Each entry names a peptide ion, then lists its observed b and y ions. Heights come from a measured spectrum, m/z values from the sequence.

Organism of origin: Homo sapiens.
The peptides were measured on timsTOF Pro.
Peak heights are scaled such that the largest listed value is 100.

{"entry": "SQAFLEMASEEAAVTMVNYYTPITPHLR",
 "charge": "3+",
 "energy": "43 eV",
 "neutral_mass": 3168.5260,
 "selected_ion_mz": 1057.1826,
 "Mz": [287.135,417.253,434.203,522.315,547.287,676.330,687.862,736.446,807.371,833.499,878.408,902.974,934.547,974.011,1038.533,1103.054,1146.570,1182.089,1247.609,1260.674,1312.130,1368.672,1473.785],
 "rel": [80,87,34,43,100,75,52,35,42,67,31,41,22,66,43,43,32,89,57,22,80,16,40],
 "label": ["b3","y7++","b4","y4","b5","b6","y11++","y6","b7","y7","b8","y15++","y8","y17++","y18++","y19++","y20++","y21++","y22++","y10","y23++","y24++","y12"]}

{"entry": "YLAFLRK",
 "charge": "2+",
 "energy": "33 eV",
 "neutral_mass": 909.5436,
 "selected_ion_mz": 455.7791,
 "Mz": [277.155,303.214,348.192,416.298,563.366,634.404,747.488,764.445],
 "rel": [29,31,46,78,43,100,28,27],
 "label": ["b2","y2","b3","y3","y4","y5","y6","b6"]}

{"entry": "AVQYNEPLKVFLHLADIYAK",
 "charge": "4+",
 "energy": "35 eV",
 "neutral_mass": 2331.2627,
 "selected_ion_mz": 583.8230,
 "Mz": [218.150,465.756,494.297,680.361,705.320,709.414,793.445,930.504,1417.820],
 "rel": [10,85,53,48,32,100,46,62,47],
 "label": ["y2","y8++","y4","y6","b6","y12++","y7","y8","y12"]}

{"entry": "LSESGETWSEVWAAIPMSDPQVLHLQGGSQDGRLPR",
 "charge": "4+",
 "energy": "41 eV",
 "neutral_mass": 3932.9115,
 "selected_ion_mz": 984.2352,
 "Mz": [890.389,929.506,985.517,1096.055,1106.464,1144.582,1201.124,1205.532,1462.649],
 "rel": [46,100,90,86,51,54,66,47,17],
 "label": ["b8","y17++","y9","y20++","b10","y21++","y22++","b11","b13"]}

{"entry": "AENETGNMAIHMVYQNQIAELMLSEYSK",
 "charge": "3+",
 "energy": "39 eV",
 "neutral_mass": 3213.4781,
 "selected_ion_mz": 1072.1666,
 "Mz": [397.208,545.220,613.283,726.367,781.342,847.325,857.407,908.943,966.422,970.491,1022.964,1023.997,1058.483,1099.534,1123.004,1170.571,1179.546,1245.067,1250.108,1283.655,1398.614],
 "rel": [45,52,45,77,49,64,46,41,70,67,66,60,100,54,63,67,94,8,51,43,40],
 "label": ["y3","b5","y5","y6","b14++","b8","y7","y15++","b17++","y8","b18++","y17++","b19++","y9","b20++","y10","b21++","b22++","y21++","y11","b13"]}

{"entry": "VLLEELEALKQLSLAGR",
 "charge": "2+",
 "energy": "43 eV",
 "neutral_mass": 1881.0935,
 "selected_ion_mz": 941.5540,
 "Mz": [503.294,616.378,744.436,872.531,897.493,985.615,1056.652],
 "rel": [77,98,12,57,67,50,100],
 "label": ["y5","y6","y7","y8","b8","y9","y10"]}

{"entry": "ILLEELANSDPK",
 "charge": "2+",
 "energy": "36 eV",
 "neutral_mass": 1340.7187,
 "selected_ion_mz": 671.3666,
 "Mz": [340.259,598.345,631.305,744.389,873.431,896.509,1002.474,1115.558],
 "rel": [59,75,61,85,74,75,100,61],
 "label": ["b3","b5","y6","y7","y8","b8","y9","y10"]}